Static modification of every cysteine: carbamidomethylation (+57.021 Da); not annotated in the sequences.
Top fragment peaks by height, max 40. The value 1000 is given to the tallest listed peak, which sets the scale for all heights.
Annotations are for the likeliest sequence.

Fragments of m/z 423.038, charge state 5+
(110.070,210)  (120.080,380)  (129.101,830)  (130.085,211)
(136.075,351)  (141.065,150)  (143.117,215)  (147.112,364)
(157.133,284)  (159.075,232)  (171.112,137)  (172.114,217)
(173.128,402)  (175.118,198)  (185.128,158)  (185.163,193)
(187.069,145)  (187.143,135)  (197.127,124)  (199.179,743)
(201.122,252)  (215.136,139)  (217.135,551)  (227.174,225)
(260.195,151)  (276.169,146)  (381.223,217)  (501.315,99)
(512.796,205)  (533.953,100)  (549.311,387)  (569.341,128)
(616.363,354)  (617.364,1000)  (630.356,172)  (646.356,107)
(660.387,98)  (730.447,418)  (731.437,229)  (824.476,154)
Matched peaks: 147.112 -> y_1, 533.953 -> y_14^3, 171.112 -> b_2, 129.101 -> y_1-18, 130.085 -> y_1-17, 143.117 -> a_2, 110.070 -> Imm-H
Peptide: LGELVATHVIPRPHTDVEK
Posterior probability: 60%
Lower-ranked matches: none
Observed mass: 2110.154 Da

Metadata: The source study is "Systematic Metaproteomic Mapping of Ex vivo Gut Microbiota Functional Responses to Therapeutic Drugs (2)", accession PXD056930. Peptides were produced with trypsin as the protease. Spectra were acquired by HCD fragmentation; the instrument was Orbitrap Exploris 480.